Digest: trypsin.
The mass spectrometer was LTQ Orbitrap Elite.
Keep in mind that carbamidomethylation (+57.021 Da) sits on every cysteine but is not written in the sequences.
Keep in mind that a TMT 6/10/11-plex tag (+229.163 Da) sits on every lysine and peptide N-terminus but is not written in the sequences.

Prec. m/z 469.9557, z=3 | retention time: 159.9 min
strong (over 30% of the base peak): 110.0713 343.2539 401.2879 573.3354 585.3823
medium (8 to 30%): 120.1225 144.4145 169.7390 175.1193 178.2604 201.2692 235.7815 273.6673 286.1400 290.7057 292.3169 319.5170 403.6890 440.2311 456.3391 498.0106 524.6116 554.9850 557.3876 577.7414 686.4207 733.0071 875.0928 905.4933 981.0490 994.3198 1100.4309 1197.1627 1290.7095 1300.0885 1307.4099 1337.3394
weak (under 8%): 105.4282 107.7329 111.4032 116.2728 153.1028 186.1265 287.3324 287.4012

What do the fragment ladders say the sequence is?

At charge 3+, a precursor m/z of 469.9557 gives a neutral mass of 1406.845 Da.

Beginning at water plus a proton (19.018), read the y ions from the C-terminus:
y1 175.1193: +156.1015 = R
y3 401.2879: +226.1686 = maybe L/I + L/I
y5 573.3354: +172.0475 = a gap consistent with D + G
y6 686.4207: +113.0853 = L/I
Taking the last y ion from MH+ leaves 721.43 = residues left unassigned

b series read N-terminus first; origin at a proton (1.007):
b1 343.2539: +342.2466 = L/I with the terminal +229.16
b2 456.3391: +113.0852 = L/I
b3 585.3823: +129.0432 = E

Given the precursor mass, the b ion at 585.3823 and the y ion at 686.4207 break bonds that are 137.06 apart: H

That gives LLEHL{172.0475}{226.1686}R; these steps do not settle the rest. Each L may be isoleucine.

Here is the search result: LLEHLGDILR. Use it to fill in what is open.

GD weighs 172.048, for the gap of 172.0475.
IL weighs 226.168, for the gap of 226.1686.
The whole peptide comes to 1406.845 Da, against 1406.845 measured.

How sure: almost certain
Assignments: 110.0713 = imm. H, 175.1193 = y1, 286.1400 = internal LGD, 343.2539 = b1, 401.2879 = y3, 456.3391 = b2, 557.3876 = a3, 573.3354 = y5, 585.3823 = b3, 686.4207 = y6